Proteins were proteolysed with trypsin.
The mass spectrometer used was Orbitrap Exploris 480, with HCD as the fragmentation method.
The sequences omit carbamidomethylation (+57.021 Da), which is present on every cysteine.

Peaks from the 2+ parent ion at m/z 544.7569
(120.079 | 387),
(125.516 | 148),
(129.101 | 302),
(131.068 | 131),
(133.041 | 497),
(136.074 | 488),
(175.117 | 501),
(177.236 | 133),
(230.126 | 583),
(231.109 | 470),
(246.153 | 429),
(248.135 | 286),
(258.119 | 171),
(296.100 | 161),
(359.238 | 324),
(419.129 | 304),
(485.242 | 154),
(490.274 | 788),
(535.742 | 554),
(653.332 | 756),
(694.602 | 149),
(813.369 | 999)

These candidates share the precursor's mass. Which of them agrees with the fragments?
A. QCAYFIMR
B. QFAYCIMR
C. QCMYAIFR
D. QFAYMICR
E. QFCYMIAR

Answer: E, QFCYMIAR. Count the b and y ions that match: 1 for A, 2 for B, 1 for C, 2 for D and 6 for E.

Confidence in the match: 99%
Peak labels: F immonium (120.079); C(cam) immonium (133.041); Y immonium (136.074); y(1) (175.117); y(2) (246.153); a(2) (248.135); b(2)-H2O (258.119); y(3) (359.238); b(3)-NH3 (419.129); y(4) (490.274); prec-H2O²⁺ (535.742); y(5) (653.332); y(6) (813.369)